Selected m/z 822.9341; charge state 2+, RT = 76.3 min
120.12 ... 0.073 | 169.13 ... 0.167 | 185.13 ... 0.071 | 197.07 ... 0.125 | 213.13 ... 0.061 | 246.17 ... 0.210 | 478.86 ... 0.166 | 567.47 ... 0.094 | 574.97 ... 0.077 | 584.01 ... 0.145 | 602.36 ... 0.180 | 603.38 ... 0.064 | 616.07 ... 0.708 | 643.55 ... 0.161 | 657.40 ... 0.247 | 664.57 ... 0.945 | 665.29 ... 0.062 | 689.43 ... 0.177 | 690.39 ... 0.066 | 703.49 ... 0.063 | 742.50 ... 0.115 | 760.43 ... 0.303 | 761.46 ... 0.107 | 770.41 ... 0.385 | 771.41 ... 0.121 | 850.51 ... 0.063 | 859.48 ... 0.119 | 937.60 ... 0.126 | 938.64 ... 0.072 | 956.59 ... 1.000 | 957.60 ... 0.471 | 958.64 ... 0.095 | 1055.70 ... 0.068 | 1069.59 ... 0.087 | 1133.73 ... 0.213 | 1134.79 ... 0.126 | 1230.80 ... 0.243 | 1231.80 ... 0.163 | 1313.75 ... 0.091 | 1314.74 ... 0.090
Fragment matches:
m/z 703.49: y7
m/z 850.51: y8 +F
m/z 937.60: y9 +S
m/z 1133.73: y11 +PV
m/z 567.47: y11++
m/z 1230.80: y12 +P
m/z 616.07: y12++
m/z 664.57: y13++ +P
m/z 213.13: b2-H2O
m/z 120.12: Imm-F
m/z 938.64: y9 13C
m/z 1134.79: y11 13C
m/z 1231.80: y12 13C
Putative peptide: ETSPPPVSFGSLSALR
Probability correct: 90%
Other candidates: none close
Modifications: none; Elemental formula: C73H117N19O24; Monoisotopic mass: 1643.8519 Da; Precursor mass error: +1.1 ppm; Protein: Alveolin domain containing intermediate filament IMC9 (ALV6, S8EUK4); Residues: 228-243; Protein's organism: Toxoplasma gondii; Measured neutral mass: 1643.854 Da

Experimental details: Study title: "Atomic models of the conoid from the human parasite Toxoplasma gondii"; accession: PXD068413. The biological source of the sample is Toxoplasma gondii. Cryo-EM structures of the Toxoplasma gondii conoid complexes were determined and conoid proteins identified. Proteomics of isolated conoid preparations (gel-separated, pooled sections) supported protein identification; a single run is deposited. Cleaved with trypsin. Acquisition was done on Orbitrap Eclipse. The fragment scans are low resolution (about ±0.5 m/z).